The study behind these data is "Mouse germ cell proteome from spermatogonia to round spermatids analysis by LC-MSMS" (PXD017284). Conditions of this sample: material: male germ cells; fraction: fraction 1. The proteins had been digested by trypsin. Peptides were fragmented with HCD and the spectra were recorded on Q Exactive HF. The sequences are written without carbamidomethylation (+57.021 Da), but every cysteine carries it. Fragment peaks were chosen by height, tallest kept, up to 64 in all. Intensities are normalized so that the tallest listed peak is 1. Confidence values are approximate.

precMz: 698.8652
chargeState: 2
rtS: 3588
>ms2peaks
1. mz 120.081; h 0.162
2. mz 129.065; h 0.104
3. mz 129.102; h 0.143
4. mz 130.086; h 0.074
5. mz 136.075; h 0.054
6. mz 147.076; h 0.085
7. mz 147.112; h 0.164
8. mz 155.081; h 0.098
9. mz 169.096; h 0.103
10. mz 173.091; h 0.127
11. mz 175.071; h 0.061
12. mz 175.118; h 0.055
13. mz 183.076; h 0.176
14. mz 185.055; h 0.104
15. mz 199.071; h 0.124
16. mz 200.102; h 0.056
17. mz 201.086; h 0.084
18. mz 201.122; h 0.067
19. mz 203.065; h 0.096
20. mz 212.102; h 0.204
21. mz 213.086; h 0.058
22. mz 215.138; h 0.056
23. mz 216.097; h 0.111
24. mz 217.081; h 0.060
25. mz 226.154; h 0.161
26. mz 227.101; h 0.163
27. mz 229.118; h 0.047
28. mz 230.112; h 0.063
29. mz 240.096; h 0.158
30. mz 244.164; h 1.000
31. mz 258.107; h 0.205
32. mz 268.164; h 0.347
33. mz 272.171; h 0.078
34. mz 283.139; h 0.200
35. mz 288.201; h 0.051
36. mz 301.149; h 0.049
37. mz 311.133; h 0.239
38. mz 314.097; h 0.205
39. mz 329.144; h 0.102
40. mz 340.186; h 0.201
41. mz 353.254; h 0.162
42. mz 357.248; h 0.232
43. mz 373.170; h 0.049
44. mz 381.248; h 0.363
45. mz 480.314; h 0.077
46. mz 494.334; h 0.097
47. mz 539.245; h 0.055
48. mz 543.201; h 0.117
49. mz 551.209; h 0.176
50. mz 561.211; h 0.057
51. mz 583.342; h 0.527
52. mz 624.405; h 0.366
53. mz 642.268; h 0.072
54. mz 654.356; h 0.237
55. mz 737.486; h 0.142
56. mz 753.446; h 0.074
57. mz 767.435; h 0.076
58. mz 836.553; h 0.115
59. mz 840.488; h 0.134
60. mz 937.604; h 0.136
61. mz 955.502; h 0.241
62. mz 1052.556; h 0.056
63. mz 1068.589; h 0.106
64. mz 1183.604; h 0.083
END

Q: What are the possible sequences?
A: EAGALDSGIPELPK (high, 99%)

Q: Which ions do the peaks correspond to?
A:
mz,ion
129.102,y1-18
130.086,y1-17
147.112,y1
173.091,a2
183.076,b2-18
200.102,int. AGA
201.086,b2
226.154,y2-18
230.112,a3
240.096,b3-18
244.164,y2
258.107,b3
268.164,int. GIP
301.149,a4
311.133,b4-18
329.144,b4
340.186,int. IPE
357.248,y3
373.170,int. LDSG
539.245,b6-18
583.342,y5
753.446,y7
955.502,y9
1068.589,y10
Probable second peptide in the scan: DSEQTVIPAVIPK (2+, m/z 698.88): b2 203.065, b5 561.211, y6 624.405, y7 737.486, y8 836.553, y9 937.604